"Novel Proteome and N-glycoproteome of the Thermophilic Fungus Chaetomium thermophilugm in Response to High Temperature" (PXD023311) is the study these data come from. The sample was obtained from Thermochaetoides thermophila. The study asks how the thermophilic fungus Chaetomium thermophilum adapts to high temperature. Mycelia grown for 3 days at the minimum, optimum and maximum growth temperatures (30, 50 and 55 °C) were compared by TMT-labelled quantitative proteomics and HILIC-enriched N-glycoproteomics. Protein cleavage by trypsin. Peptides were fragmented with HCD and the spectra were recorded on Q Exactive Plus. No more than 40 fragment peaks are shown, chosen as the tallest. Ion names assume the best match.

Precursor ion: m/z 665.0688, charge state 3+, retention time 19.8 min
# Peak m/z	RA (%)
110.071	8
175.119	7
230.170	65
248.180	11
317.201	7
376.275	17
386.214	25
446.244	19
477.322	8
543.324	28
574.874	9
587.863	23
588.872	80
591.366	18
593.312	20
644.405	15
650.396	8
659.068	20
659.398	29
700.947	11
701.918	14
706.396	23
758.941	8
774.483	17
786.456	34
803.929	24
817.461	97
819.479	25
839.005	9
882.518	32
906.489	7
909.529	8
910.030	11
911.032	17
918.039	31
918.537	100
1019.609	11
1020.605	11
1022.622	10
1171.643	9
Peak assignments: 376.275: y(1)+ +K[TMT6plex]; 477.322: y(2)+ +T; 591.366: y(3)+ +N; 817.461: y(5)+ +PE; 587.863: y(6)++ +K[TMT6plex]; 644.405: y(7)++ +I; 700.947: y(8)++ +I; 774.483: y(9)++ +F; 839.005: y(10)++ +E; 317.201: b(1)+ +[TMT6plex]-S; 446.244: b(2)+ +E; 593.312: b(3)+ +F; 706.396: b(4)+ +I; 819.479: b(5)+ +I; 588.872: b(6)++ +K[TMT6plex]; 701.918: b(8)++ +PE; 758.941: b(9)++ +N; 659.068: precursor-H2O+++; 659.398: precursor-NH3+++; 230.170: tag ion
Candidate: [TMT6plex]-SEFIIK[TMT6plex]PENTK[TMT6plex]
Chance of being right: 99%
Molecular formula: C83[13C]12H156N17[15N]3O25
Theoretical neutral mass: 1992.1864 Da